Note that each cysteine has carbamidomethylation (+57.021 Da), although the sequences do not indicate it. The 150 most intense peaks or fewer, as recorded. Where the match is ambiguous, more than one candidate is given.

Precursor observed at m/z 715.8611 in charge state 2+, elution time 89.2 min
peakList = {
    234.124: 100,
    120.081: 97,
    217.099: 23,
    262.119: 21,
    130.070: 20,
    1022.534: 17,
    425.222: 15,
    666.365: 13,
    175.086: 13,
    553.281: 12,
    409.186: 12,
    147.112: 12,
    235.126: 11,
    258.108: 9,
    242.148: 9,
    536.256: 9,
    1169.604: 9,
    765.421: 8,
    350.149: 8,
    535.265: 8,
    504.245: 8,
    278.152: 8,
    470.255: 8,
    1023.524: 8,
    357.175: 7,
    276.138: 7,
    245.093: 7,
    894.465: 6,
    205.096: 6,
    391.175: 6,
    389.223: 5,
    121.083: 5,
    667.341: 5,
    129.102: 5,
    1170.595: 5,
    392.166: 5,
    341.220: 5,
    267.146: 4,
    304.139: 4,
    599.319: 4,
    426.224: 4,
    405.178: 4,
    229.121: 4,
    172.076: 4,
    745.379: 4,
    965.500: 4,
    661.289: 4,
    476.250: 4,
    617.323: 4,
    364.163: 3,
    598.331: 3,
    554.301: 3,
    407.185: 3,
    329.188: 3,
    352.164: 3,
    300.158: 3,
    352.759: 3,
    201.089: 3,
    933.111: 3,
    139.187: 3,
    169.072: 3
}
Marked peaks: 234.12 a2, 120.08 immonium F, 262.12 b2, 1022.53 y9, 425.22 y3, 666.37 y5, 553.28 y4, 409.19 b3, 147.11 y1, 235.13 a2 iso1, 258.11 internal GAE, 242.15 internal LQ, 536.26 y4-NH3, 1169.60 y10, 765.42 y6, 535.27 y4-H2O, 278.15 y2, 357.18 internal GAEV, 245.09 b2-NH3, 894.47 y7, 205.10 internal FG, 391.18 b3-H2O, 121.08 immonium F iso1, 129.10 y1-H2O, 392.17 b3-NH3, 341.22 internal VLQ, 426.22 y3 iso1, 405.18 internal FGAE, 965.50 y8, 352.16 internal FFG
Candidate: NFFGAEVLQFMK (confidence 99%)
Modifications: none; Theoretical neutral mass: 1429.7064 Da; From protein: Glycerol uptake facilitator protein (SP_1491, A0A0H2UQR5); Residues: 168-179; Observed mass: 1429.708 Da; Order not fixed by the main ion series: N1-F2

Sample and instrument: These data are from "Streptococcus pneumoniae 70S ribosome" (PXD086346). Derived from Streptococcus pneumoniae TIGR4. Conditions of this sample: strain: TIGR4; material: purified 70S ribosome; extract: in-gel trypsin digest, three gel slices. Protease used: trypsin. Acquisition was done on Q Exactive HF.